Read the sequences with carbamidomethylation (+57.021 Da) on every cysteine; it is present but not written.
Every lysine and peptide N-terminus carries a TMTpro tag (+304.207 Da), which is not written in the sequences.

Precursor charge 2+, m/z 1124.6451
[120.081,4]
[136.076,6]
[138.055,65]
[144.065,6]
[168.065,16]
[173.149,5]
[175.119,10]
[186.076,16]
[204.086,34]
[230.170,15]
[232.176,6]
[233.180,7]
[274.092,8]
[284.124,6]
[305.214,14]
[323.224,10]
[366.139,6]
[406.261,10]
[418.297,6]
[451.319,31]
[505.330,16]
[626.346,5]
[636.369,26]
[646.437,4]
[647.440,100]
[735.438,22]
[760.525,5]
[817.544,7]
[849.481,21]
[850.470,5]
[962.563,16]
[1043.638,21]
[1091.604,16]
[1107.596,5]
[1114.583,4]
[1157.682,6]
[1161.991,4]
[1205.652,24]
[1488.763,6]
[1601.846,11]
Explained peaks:
451.319  y1+ +K
647.440  y3+ +PV
760.525  y4+ +I
817.544  y5+ +G
1043.638  y7+ +PE
1157.682  y8+ +N
406.261  b1+ +T
505.330  b2+ +V
636.369  b3+ +M
735.438  b4+ +V
849.481  b5+ +N
962.563  b6+ +I
1091.604  b7+ +E
1205.652  b8+ +N
1488.763  b11+ +PEG
1601.846  b12+ +I
284.124  internal PEG
305.214  intact tag
What it could be:
  TVMVNIENPEGIPVK 99%
Mods: only the fixed ones
Calculated mass: 2247.2794 Da
Mass error: -1.7 ppm
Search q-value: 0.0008
Species: Homo sapiens

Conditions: The specimen is from Homo sapiens. The proteins had been digested by trypsin. Spectra were recorded on Orbitrap Exploris 480 using HCD fragmentation.